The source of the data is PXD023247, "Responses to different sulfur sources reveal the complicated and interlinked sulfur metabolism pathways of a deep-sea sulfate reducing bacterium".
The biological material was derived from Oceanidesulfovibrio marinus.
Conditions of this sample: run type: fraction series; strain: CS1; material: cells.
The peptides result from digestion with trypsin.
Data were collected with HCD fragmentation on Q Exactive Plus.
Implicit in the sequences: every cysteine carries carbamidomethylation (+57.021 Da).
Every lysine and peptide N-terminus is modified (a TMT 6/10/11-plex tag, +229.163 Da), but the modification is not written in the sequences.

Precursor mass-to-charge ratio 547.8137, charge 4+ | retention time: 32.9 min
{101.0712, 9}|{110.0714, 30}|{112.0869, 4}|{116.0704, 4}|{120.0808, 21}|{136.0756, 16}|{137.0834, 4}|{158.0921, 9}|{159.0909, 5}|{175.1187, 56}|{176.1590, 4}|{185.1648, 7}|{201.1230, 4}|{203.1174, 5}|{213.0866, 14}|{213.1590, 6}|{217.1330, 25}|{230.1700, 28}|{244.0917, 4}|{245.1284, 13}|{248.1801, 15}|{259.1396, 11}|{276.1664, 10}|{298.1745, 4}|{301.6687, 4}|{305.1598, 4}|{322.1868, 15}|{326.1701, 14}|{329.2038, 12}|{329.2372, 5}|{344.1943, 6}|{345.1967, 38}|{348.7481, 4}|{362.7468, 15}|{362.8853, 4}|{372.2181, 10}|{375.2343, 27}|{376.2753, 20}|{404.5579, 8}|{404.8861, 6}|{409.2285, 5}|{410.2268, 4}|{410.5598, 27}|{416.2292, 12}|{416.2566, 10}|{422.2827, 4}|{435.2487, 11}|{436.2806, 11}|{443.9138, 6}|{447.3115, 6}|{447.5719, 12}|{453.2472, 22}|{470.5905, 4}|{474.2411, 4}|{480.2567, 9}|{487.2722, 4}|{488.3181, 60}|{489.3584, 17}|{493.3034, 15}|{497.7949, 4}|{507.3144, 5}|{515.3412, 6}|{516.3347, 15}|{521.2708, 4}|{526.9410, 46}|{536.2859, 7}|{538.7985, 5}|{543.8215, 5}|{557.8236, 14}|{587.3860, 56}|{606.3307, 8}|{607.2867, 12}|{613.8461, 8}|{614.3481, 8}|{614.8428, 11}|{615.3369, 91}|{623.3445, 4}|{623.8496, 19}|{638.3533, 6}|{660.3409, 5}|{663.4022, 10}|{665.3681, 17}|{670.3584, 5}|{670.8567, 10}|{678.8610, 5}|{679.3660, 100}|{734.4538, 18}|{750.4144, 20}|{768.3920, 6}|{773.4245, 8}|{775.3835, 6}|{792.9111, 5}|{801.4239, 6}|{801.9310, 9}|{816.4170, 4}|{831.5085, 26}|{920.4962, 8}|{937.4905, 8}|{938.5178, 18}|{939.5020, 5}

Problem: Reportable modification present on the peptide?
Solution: No modification to report.

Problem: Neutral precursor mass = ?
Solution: A neutral mass of 2187.226 Da follows from (m/z − 1.00728) × 4.

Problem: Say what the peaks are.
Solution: 101.07 -> Imm-Q, 110.07 -> Imm-H, 112.09 -> Imm-R-NH3, 120.08 -> Imm-F, 158.09 -> y1-NH3, 175.12 -> y1, 185.16 -> internal VL-CO, 201.12 -> internal VT, 213.16 -> internal VL, 217.13 -> internal PF-CO, 230.17 -> tag ion, 244.09 -> internal NE, 245.13 -> internal PF, 259.14 -> y2-NH3, 276.17 -> y2, 329.20 -> b4+++, 344.19 -> internal PFV, 362.75 -> b2++, 372.22 -> b5+++, 375.23 -> y3, 410.56 -> b6+++, 416.26 -> y7++, 436.28 -> b3++, 453.25 -> b7+++, 488.32 -> y4, 493.30 -> b4++, 557.82 -> b5++, 587.39 -> y5, 606.33 -> b6-H2O++, 615.34 -> b6++, 670.36 -> b7-H2O++, 670.86 -> b7-NH3++, 679.37 -> b7++, 734.45 -> y6, 792.91 -> b9-NH3++, 801.42 -> b9++, 801.93 -> b9++ isotope, 831.51 -> y7

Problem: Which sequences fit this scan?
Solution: KHFNEDQPFVLVTR (confidence 0.99)

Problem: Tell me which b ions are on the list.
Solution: b2, b3, b4, b5, b6, b7 and b9.

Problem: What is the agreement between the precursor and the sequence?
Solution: The computed m/z is 547.8124; the error is therefore +2.3 ppm.

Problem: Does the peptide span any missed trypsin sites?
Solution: The number of missed sites is 1: after K1.

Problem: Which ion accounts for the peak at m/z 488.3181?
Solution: The signal at m/z 488.3181 is annotated y4: the last 4 residues (LVTR), charge 1+.